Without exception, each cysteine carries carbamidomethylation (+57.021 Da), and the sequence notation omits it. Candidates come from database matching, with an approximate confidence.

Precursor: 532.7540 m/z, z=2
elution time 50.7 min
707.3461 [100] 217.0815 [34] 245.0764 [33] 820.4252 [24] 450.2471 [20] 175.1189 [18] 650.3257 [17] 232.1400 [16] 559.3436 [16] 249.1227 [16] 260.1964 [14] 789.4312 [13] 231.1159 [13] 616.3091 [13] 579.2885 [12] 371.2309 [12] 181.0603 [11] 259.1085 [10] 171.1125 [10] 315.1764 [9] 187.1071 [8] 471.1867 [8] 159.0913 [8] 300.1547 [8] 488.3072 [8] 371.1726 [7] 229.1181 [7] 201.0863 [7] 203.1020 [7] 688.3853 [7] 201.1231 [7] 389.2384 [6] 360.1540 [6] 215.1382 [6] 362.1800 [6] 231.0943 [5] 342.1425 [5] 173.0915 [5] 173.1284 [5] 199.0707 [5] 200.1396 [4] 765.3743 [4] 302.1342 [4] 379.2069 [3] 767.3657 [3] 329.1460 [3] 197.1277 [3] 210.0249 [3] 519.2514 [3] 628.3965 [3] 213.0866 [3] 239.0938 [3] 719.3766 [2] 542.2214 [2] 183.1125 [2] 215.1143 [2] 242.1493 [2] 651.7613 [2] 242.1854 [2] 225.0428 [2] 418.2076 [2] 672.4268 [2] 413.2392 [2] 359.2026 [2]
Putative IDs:
* DEIGAEAFGR, near certain, 99%
Modifications: none; Elemental formula: C45H69N13O17; Precursor error: +0.0 ppm; Matched intensity: 53%; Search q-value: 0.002; Specificity: one end was not made by the enzyme
Peaks accounted for:
  171.1125 IG internal
  173.0915 AE-CO internal
  175.1189 y1
  201.0863 AE internal
  215.1143 y2-NH3
  217.0815 a2
  232.1400 y2
  242.1493 IGA internal
  245.0764 b2
  300.1547 EIG internal
  329.1460 GAEA internal
  362.1800 y3-NH3
  379.2069 y3
  450.2471 y4
  579.2885 y5
  650.3257 y6
  707.3461 y7
  820.4252 y8

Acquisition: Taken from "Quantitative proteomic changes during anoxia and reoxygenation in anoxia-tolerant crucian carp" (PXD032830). Experimental condition: organism: Carassius carassius. The enzyme used for digestion was trypsin. The experiment used Q Exactive as its mass spectrometer.